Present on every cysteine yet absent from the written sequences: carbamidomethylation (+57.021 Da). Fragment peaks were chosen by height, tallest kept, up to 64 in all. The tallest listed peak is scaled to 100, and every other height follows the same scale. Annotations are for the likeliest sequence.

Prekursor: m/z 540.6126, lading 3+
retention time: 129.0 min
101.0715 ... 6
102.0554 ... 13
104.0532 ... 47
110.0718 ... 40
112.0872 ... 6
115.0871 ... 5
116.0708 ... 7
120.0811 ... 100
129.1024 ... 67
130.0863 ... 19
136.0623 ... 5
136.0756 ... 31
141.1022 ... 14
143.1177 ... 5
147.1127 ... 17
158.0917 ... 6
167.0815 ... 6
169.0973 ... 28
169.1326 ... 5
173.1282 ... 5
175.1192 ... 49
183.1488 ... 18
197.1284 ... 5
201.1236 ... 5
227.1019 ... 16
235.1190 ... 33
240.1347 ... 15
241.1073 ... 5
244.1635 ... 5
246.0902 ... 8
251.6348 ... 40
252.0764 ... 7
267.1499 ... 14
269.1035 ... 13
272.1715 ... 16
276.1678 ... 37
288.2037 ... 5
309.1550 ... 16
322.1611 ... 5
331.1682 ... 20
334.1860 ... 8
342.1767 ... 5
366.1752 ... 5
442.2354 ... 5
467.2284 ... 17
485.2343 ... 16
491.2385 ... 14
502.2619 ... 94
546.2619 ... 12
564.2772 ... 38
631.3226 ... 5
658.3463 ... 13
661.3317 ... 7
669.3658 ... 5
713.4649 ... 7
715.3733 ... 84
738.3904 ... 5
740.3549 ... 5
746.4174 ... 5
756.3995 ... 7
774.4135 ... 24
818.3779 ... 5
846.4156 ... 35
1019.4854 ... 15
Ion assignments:
immonium E: 102.0554
immonium M: 104.0532
immonium H: 110.0718
immonium R-NH3: 112.0872
y1-NH3: 158.0917
internal VP-CO: 169.1326
internal VT-CO: 173.1282
y1: 175.1192
internal VP: 197.1284
internal VT: 201.1236
internal EP: 227.1019
b2: 235.1190
internal MGG: 246.0902
y4(2+): 251.6348
y2: 276.1678
b6-H2O(2+): 322.1611
b6(2+): 331.1682
b3: 334.1860
internal HVTE: 467.2284
y4-NH3: 485.2343
y4: 502.2619
b5-H2O: 546.2619
b5: 564.2772
y6: 658.3463
b6: 661.3317
y7: 715.3733
a7: 746.4174
b7-H2O: 756.3995
b7: 774.4135
y8: 846.4156
Call: PHVTEPLMGGVPETR [99%]
Modified residues: none; Chemical formula: C70H114N20O22S; Error: +1.4 ppm; Protein match: Anion exchange protein 2 (SLC4A2, P04920); Observed mass: 1618.816 Da; Peptide ends: one end was not made by the enzyme

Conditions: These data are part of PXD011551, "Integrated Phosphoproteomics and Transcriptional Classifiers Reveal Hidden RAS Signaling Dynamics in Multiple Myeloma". Species: Homo sapiens. The sample: health: multiple myeloma; strain: MM.1S; extract: phosphopeptide enrichment (Fe3+-IMAC). Proteins were subjected to digestion with trypsin. Which instrument and fragmentation? Q Exactive Plus and HCD.